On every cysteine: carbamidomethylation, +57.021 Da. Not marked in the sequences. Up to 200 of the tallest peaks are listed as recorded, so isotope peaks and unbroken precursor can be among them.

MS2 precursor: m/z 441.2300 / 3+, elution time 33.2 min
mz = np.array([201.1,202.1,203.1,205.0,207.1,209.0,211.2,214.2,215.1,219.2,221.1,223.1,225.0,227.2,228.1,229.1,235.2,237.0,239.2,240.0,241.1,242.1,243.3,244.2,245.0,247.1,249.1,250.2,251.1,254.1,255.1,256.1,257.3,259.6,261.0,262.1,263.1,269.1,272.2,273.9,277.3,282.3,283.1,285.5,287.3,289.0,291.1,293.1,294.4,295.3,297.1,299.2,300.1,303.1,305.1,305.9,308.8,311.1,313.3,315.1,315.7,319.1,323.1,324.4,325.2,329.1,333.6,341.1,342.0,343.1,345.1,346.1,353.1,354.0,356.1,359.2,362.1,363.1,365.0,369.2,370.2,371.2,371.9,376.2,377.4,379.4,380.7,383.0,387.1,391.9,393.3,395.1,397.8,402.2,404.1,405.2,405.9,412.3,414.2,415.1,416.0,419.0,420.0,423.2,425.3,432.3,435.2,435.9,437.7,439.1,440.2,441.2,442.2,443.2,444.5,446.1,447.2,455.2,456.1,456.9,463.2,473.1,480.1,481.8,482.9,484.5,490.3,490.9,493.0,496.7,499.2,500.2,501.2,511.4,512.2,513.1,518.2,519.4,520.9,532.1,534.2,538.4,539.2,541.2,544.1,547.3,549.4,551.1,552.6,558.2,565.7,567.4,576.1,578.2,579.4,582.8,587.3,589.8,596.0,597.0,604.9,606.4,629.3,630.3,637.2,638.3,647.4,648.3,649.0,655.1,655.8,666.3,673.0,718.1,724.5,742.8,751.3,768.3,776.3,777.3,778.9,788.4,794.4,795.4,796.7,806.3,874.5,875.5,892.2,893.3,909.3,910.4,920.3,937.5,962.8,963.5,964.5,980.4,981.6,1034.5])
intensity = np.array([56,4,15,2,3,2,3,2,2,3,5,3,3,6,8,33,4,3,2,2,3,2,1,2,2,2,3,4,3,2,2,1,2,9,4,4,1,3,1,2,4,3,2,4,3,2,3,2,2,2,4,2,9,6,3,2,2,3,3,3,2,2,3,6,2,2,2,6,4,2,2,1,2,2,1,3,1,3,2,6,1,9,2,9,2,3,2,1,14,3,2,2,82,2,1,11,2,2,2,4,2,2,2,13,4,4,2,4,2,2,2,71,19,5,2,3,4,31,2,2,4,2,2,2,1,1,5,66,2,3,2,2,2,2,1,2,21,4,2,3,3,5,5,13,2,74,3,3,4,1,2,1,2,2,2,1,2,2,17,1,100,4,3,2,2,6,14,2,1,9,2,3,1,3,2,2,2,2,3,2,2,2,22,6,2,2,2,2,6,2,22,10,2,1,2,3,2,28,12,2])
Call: IDLADFEK[+14.0157]NSR, 0.90
Modifications: methylation on K8 | Molecular formula: C57H92N16O20 | Theoretical neutral mass: 1320.6674 Da | Precursor mass error: +0.6 ppm | Intensity explained: 49% | Cleavages seen: 9 of 10 | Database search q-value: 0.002 | Taxon: Homo sapiens | Neutral mass: 1320.668 Da
What each peak is:
  262.1 y2
  376.2 y3
  518.2 y4
  647.4 y5
  794.4 y6
  397.8 y6^2
  909.3 y7
  455.2 y7^2
  980.4 y8
  490.9 y8^2
  547.3 y9^2
  604.9 y10^2
  229.1 b2
  201.1 a2
  259.6 y4^2 or y6-H2O^3
  377.4 y3 isotope
  519.4 y4 isotope
  648.3 y5 isotope
  795.4 y6 isotope
  910.4 y7 isotope
  981.6 y8 isotope

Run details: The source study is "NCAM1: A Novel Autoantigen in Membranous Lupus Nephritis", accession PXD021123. Taxon: Homo sapiens. Enzyme: trypsin. MS/MS on Orbitrap Fusion Lumos, fragmentation by HCD. Expect fragment mass errors of up to 0.5 m/z.